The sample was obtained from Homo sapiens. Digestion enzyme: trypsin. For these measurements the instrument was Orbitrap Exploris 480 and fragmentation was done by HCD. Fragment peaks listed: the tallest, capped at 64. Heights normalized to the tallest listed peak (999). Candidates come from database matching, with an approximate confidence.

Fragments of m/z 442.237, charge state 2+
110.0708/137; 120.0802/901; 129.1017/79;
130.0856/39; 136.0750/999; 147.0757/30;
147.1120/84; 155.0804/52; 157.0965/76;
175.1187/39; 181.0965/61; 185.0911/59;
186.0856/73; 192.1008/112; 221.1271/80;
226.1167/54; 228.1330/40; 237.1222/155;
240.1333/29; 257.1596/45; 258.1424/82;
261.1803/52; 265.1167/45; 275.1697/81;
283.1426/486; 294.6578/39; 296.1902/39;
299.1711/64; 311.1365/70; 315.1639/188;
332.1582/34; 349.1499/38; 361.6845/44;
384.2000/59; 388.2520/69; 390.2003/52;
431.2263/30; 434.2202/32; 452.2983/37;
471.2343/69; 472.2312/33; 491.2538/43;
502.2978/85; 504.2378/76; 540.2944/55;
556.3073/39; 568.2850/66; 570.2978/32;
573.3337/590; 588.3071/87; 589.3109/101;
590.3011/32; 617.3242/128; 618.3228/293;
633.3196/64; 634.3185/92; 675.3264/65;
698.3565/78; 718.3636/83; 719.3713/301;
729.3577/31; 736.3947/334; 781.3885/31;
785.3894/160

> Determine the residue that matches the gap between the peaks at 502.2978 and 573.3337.
The distance between the peaks is 71.0359, which fits the residue mass of alanine (A), 71.0371.

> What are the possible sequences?
* FYANLQK (confidence 99%)

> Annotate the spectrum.
147.11 [y1], 275.17 [y2], 388.25 [y3], 502.30 [y4], 573.33 [y5], 736.39 [y6], 311.14 [b2], 129.10 [y1-H2O], 130.09 [y1-NH3], 257.16 [y2-H2O], 258.14 [y2-NH3], 556.31 [y5-NH3], 719.37 [y6-NH3], 283.14 [a2], 186.09 [int(AN)], 228.13 [int(NL)], 299.17 [int(ANL)], 349.15 [int(YAN)], 120.08 [imm(F)], 136.08 [imm(Y)]

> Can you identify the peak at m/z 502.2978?
For m/z 502.2978, the assignment is y4: the last 4 residues (NLQK), charge 1+.

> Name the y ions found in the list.
y1, y2, y3, y4, y5 and y6.